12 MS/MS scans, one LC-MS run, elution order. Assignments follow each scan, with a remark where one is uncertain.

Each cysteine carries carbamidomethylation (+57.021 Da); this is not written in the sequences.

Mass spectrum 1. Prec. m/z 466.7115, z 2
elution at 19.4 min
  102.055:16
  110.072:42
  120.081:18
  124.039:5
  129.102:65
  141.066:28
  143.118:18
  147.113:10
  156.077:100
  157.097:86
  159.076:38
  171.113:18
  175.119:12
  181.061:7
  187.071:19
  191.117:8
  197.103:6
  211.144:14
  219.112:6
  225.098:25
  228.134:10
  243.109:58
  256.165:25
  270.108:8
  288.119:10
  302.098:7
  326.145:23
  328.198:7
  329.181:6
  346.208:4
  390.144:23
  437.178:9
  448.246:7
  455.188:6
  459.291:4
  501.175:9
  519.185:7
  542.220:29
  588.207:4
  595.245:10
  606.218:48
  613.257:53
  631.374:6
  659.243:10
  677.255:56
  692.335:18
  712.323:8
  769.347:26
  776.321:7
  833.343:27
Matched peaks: 156.077 is y1, 157.097 is b2, 129.102 is a2, 243.109 is y2, 677.255 is y6, 613.257 is y6-CH4SO, 606.218 is y5, 110.072 is Imm-H, 159.076 is int. AS, 542.220 is y5-CH4SO, 141.066 is int. AS-H2O, 833.343 is y8, 769.347 is y8-CH4SO, 256.165 is b3, 225.098 is y2-H2O, 390.144 is y3, 326.145 is y3-CH4SO, 143.118 is int. VA-CO, 171.113 is int. VA, 102.055 is Imm-E, 288.119 is int. ASE, 659.243 is y6-H2O, 228.134 is int. GVA, 501.175 is y4-H2O, 270.108 is int. ASE-H2O, 712.323 is y7-CH4SO, 776.321 is y7, 519.185 is y4, 455.188 is y4-CH4SO, 588.207 is y5-H2O
Candidates, best first:
#1 VGVASEM[Oxidation]SH (confidence 99%)
Mods: oxidation on M7; Precursor neutral mass: 931.408 Da; Specificity: one end was not made by the enzyme

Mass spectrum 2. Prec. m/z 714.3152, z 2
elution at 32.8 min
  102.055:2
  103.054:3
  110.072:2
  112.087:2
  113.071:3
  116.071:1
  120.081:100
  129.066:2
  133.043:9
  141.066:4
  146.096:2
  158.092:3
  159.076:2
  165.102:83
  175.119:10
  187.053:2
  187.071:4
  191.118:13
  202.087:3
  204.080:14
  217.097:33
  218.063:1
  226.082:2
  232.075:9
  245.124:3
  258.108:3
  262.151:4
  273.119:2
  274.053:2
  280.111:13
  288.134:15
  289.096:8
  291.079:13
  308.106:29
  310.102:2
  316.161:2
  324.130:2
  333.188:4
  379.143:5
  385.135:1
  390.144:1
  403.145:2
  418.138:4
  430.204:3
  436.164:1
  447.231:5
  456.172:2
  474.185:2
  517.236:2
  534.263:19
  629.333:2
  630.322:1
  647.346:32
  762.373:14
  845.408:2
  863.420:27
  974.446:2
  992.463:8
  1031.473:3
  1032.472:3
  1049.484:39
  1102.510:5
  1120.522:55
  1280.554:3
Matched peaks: 120.081 is Imm-F, 1120.522 is y11, 1049.484 is y10, 647.346 is y6, 308.106 is b2, 863.420 is y8, 534.263 is y5, 762.373 is y7, 204.080 is int. CA-CO, 280.111 is a2, 175.119 is y1, 133.043 is Imm-C(cam), 232.075 is int. CA, 289.096 is int. CAG, 992.463 is y9, 379.143 is b3, 1102.510 is y11-H2O, 447.231 is y4, 262.151 is y2, 141.066 is int. AS-H2O, 187.071 is int. GE, 418.138 is int. CAGE, 333.188 is y3, 258.108 is int. AGE, 1032.472 is y10-H2O iso1, 1031.473 is y10-H2O, 1280.554 is y12, 430.204 is y4-NH3, 158.092 is y1-NH3, 245.124 is y2-NH3, 517.236 is y5-NH3, 129.066 is int. AG, 974.446 is y9-H2O, 273.119 is int. SNA, 102.055 is Imm-E, 403.145 is int. GETD, 845.408 is y8-H2O, 112.087 is Imm-R-NH3, 316.161 is y3-NH3, 629.333 is y6-H2O, 159.076 is int. AS, 436.164 is b4, 630.322 is y6-NH3
Candidates, best first:
#1 FCAGETDISNASR (confidence 99%)
Mods: only the fixed ones; Taxon: Synechococcus elongatus; Precursor neutral mass: 1426.616 Da

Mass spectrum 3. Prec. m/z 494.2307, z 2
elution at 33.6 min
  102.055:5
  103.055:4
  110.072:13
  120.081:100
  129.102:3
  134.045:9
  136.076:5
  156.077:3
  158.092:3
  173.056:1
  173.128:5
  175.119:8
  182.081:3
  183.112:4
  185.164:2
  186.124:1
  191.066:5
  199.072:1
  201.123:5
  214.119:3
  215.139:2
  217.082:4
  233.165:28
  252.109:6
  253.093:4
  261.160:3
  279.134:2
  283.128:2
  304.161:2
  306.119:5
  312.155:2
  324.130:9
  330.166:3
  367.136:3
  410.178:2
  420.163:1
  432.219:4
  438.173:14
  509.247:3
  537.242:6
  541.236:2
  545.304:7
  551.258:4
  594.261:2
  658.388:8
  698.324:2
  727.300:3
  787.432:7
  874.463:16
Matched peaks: 120.081 is Imm-F, 233.165 is a2, 438.173 is int. ADHN, 110.072 is Imm-H, 324.130 is int. ADH, 134.045 is y1, 252.109 is int. HN, 191.066 is y2, 253.093 is int. DH, 367.136 is int. DHN, 261.160 is b2, 727.300 is y7, 214.119 is int. NV, 698.324 is b6, 541.236 is y5, 173.056 is y2-H2O, 186.124 is int. NV-CO
Candidates, best first:
#1 FLADHNVGD (confidence 65%)
Precursor neutral mass: 986.447 Da

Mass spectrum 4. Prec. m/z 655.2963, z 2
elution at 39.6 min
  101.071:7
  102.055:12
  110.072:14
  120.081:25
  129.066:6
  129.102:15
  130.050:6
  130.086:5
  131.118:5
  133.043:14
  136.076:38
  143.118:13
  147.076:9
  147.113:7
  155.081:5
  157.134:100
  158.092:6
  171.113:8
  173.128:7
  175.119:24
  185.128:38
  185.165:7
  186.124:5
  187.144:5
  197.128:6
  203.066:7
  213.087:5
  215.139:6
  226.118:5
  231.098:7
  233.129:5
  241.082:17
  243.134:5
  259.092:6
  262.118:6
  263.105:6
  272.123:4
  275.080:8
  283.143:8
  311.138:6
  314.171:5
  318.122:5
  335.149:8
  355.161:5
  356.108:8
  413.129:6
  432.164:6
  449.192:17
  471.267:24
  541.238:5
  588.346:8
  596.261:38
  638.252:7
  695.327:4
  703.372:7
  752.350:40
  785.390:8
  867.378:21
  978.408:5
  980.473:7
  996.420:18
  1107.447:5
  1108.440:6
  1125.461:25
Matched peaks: 157.134 is a2, 752.350 is y6, 185.128 is b2, 596.261 is y4, 120.081 is Imm-F, 1125.461 is y9, 175.119 is y1, 867.378 is y7, 996.420 is y8, 449.192 is y3, 241.082 is int. EE-H2O, 133.043 is Imm-C(cam), 102.055 is Imm-E, 275.080 is int. NC, 335.149 is y2, 231.098 is int. EE-CO, 432.164 is y3-NH3, 259.092 is int. EE, 158.092 is y1-NH3, 215.139 is int. IE-CO, 1108.440 is y9-NH3, 262.118 is int. FN, 1107.447 is y9-H2O, 318.122 is y2-NH3, 314.171 is b3, 978.408 is y8-H2O, 243.134 is int. IE, 272.123 is int. DGV, 695.327 is y5
Candidates, best first:
#1 AIEEDGVFNCR (confidence 99%)
Mods: only the fixed ones; Taxon: Synechococcus elongatus; Precursor neutral mass: 1308.578 Da; Specificity: one end was not made by the enzyme

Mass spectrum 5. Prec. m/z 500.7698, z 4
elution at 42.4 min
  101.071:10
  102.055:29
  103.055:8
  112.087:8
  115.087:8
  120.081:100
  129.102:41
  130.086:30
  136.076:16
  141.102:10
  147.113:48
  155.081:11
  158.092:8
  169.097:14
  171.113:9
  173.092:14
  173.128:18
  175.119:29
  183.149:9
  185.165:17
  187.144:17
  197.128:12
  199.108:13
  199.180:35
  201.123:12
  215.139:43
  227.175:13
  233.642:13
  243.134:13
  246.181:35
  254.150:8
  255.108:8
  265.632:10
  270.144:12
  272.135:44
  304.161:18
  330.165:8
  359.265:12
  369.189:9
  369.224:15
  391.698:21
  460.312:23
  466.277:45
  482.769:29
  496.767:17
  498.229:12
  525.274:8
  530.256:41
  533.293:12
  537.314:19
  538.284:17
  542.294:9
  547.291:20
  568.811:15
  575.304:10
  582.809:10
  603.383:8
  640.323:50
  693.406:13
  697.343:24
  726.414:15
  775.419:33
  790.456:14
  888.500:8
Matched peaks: 120.081 is Imm-F, 640.323 is b11++, 147.113 is y1, 272.135 is b2, 129.102 is y1-H2O, 246.181 is y2, 130.086 is y1-NH3, 102.055 is Imm-E, 697.343 is b12++, 460.312 is y4, 391.698 is b6++, 547.291 is b9++, 538.284 is b9-H2O++, 496.767 is b8++, 498.229 is b4, 359.265 is y3, 101.071 is Imm-Q, 582.809 is b10++, 369.189 is b3, 112.087 is Imm-R-NH3, 255.108 is b2-NH3
Candidates, best first:
#1 RDPEQRPITADNFTIVK (confidence 99%)
Mods: none; Taxon: Synechococcus elongatus; Precursor neutral mass: 1999.050 Da; Specificity: one end was not made by the enzyme

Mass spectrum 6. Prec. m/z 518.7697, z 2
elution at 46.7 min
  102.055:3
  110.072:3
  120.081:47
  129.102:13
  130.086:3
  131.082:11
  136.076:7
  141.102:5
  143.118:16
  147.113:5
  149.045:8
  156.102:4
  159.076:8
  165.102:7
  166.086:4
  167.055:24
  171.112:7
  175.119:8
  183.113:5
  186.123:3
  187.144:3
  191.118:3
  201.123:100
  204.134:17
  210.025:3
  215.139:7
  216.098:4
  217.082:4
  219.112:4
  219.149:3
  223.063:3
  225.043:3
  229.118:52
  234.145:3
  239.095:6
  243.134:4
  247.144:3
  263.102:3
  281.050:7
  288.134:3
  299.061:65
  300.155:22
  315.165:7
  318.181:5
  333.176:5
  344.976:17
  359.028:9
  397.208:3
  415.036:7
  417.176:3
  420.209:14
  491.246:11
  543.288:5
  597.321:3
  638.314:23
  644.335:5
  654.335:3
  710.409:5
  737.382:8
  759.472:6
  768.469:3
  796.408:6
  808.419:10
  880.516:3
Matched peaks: 201.123 is a2, 229.118 is b2, 120.081 is Imm-F, 638.314 is y6, 300.155 is b3, 204.134 is y2, 143.118 is int. AV-CO, 420.209 is y4, 129.102 is y1-H2O, 131.082 is int. AS-CO, 491.246 is y5, 808.419 is y8, 737.382 is y7, 159.076 is int. AS, 315.165 is y3-H2O, 171.112 is int. AV, 333.176 is y3, 147.113 is y1, 318.181 is int. AVF, 219.112 is int. FA, 217.082 is int. SE, 186.123 is y2-H2O, 247.144 is int. VF, 102.055 is Imm-E, 191.118 is int. FA-CO, 130.086 is y1-NH3, 219.149 is int. VF-CO
Candidates, best first:
#1 DLAVFASEGK (confidence 99%)
Mods: none; Taxon: Synechococcus elongatus; Precursor neutral mass: 1035.525 Da; Specificity: one end was not made by the enzyme

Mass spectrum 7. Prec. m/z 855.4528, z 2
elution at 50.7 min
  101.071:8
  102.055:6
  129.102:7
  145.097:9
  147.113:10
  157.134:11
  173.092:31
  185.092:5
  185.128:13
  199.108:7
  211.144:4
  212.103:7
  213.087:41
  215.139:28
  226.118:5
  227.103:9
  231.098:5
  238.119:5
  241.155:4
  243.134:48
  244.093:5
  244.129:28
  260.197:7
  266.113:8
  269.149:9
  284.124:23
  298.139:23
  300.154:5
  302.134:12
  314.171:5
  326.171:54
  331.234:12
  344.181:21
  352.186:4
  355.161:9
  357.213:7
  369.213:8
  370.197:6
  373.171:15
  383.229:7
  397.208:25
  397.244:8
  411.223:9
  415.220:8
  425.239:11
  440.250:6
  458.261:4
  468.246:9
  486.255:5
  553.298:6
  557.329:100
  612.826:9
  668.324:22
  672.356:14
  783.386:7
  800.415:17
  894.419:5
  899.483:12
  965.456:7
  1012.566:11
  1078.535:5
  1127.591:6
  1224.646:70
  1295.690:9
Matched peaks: 557.329 is y5, 1224.646 is y11, 326.171 is b3-H2O, 243.134 is b2, 213.087 is int. PD, 173.092 is int. TA, 215.139 is a2, 244.129 is int. TAA, 397.208 is b4-H2O, 284.124 is int. APD, 298.139 is int. PEA, 668.324 is int. PDLVQD, 344.181 is b3, 800.415 is y7, 373.171 is int. ETAA, 672.356 is y6, 185.128 is int. AL, 899.483 is y8, 331.234 is y3, 302.134 is int. ETA, 425.239 is int. PDLV, 1012.566 is y9, 157.134 is int. AL-CO, 147.113 is y1, 411.223 is int. PEAL, 355.161 is int. AAPD, 227.103 is int. PE, 145.097 is int. TA-CO, 1295.690 is y12, 612.826 is y11++, 468.246 is b5-H2O, 415.220 is b4, 101.071 is Imm-Q, 783.386 is y7-NH3, 260.197 is y2, 199.108 is int. PE-CO, 129.102 is y1-H2O, 553.298 is int. PDLVQ, 1127.591 is y10, 102.055 is Imm-E, 486.255 is b5, 226.118 is int. TAA-H2O, 231.098 is int. ET, 244.093 is int. QD, 185.092 is int. PD-CO, 314.171 is int. EAL, 458.261 is a5
Candidates, best first:
#1 LETAAPDLVQDPEALK (confidence 99%)
Mods: none; Taxon: Synechococcus elongatus; Precursor neutral mass: 1708.891 Da; Specificity: one end was not made by the enzyme

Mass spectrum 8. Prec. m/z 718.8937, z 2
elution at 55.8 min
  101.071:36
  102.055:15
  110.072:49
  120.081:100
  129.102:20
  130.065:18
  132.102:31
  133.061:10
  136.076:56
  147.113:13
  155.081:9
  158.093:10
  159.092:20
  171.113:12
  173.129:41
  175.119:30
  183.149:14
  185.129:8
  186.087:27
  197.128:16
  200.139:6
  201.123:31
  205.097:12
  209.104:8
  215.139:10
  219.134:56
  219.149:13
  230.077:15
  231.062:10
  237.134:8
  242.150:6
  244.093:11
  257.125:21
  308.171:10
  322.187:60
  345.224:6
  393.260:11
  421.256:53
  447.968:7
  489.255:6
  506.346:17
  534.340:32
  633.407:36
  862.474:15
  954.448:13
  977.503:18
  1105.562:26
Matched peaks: 322.187 is b3, 219.134 is y2, 421.256 is b4, 110.072 is Imm-H, 101.071 is Imm-Q, 633.407 is b6, 534.340 is b5, 132.102 is y1, 201.123 is y2-H2O, 1105.562 is b10, 977.503 is b9, 506.346 is a5, 862.474 is b8, 230.077 is int. ND, 393.260 is a4, 244.093 is int. DQ, 308.171 is int. AHV, 231.062 is int. DD, 237.134 is int. HV, 185.129 is b2, 209.104 is int. AH, 242.150 is int. QL, 489.255 is b9++
Candidates, best first:
#1 IAHVLVNDDQLSL (confidence 99%)
Mods: none; Precursor neutral mass: 1435.773 Da; Specificity: one end was not made by the enzyme

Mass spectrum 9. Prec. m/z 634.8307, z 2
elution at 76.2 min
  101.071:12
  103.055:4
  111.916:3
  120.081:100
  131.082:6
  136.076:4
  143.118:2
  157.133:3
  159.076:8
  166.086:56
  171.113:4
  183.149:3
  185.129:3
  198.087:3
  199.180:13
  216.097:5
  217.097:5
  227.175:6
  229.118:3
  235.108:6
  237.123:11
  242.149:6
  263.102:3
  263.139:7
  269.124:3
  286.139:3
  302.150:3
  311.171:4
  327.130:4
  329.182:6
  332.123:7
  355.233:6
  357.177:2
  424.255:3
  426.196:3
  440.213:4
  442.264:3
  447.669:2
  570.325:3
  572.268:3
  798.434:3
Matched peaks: 120.081 is Imm-F, 166.086 is y1, 199.180 is a2, 101.071 is Imm-Q, 237.123 is y2, 159.076 is int. SA, 235.108 is int. FS, 131.082 is int. SA-CO, 227.175 is b2, 329.182 is int. LQS, 355.233 is b3, 242.149 is int. LQ, 217.097 is int. FS-H2O, 216.097 is int. QS, 311.171 is int. LQS-H2O, 171.113 is int. GL, 286.139 is int. GLD, 570.325 is b6, 442.264 is b4, 263.102 is int. DF, 798.434 is b8, 424.255 is b4-H2O, 229.118 is int. LD, 198.087 is int. QS-H2O, 143.118 is int. GL-CO, 357.177 is int. AGLD
Candidates, best first:
#1 LLQSAGLDFSAF (confidence 99%)
Mods: none; Taxon: Synechococcus elongatus; Precursor neutral mass: 1267.647 Da; Specificity: one end was not made by the enzyme

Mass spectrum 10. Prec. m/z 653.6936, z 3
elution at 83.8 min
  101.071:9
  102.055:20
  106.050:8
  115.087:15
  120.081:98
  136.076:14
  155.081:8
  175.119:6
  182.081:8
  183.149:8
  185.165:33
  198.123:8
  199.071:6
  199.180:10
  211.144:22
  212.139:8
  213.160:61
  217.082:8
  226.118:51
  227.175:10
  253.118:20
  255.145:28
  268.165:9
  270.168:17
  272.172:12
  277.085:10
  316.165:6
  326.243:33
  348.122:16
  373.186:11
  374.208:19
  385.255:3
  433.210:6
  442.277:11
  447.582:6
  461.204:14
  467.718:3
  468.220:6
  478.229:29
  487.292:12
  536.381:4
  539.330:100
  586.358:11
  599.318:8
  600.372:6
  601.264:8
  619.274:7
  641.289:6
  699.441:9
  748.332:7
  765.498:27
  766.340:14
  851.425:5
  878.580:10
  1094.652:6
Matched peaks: 539.330 is y5, 120.081 is Imm-F, 255.145 is y2-NH3, 765.498 is y7, 211.144 is int. LP, 102.055 is Imm-E, 270.168 is y5++, 348.122 is b3, 461.204 is b4, 766.340 is b7, 272.172 is y2, 442.277 is y4, 277.085 is b2, 878.580 is y8, 199.180 is int. LL-CO, 227.175 is int. LL, 268.165 is int. LPG, 183.149 is int. LP-CO, 601.264 is b6-H2O, 155.081 is int. PG, 217.082 is int. SE, 619.274 is b6, 748.332 is b7-H2O, 433.210 is a4, 199.071 is int. SE-H2O, 175.119 is y1, 1094.652 is y10, 385.255 is y3
Candidates, best first:
#1 M[Oxidation]EAIGTFVSELLLPGLPR (confidence 99%)
Mods: oxidation on M1; Taxon: Synechococcus elongatus; Precursor neutral mass: 1958.059 Da; Specificity: one end was not made by the enzyme

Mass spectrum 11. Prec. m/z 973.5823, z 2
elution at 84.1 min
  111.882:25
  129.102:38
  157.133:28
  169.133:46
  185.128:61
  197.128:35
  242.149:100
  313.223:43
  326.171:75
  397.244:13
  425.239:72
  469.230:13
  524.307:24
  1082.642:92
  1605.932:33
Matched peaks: 242.149 is b3, 1082.642 is y10, 326.171 is int. PVE, 425.239 is int. VPVE, 185.128 is b2, 169.133 is int. VP-CO, 129.102 is y1-H2O, 197.128 is int. VP, 1605.932 is y15, 157.133 is a2, 524.307 is int. PVEVV, 469.230 is int. PLEE
Candidates, best first:
#1 ALGVPVEVVPLEELGAILK (confidence 60%)
Precursor neutral mass: 1945.150 Da

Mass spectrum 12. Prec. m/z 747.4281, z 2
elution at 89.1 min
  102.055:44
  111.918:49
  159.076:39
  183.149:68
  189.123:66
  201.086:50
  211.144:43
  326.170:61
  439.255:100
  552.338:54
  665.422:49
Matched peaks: 439.255 is b4, 183.149 is a2, 189.123 is y2, 326.170 is int. PID, 552.338 is b5, 201.086 is int. AE, 665.422 is b6, 102.055 is Imm-E, 211.144 is b2, 159.076 is int. TG
Candidates, best first:
#1 LPIDLIPIAEETGL (confidence 90%)
Mods: none; Precursor neutral mass: 1492.842 Da; Specificity: one end was not made by the enzyme

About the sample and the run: The sample material stems from Synechococcus elongatus PCC 7942 = FACHB-805. Conditions of this sample: strain: PCC 7942; material: isolated thylakoid membranes; genotype: wild type; medium: BG11; treatment: growth light (40 µmol photons m-2 s-1); time: 14 days. Proteins were proteolysed with trypsin. The spectra were recorded on Q Exactive.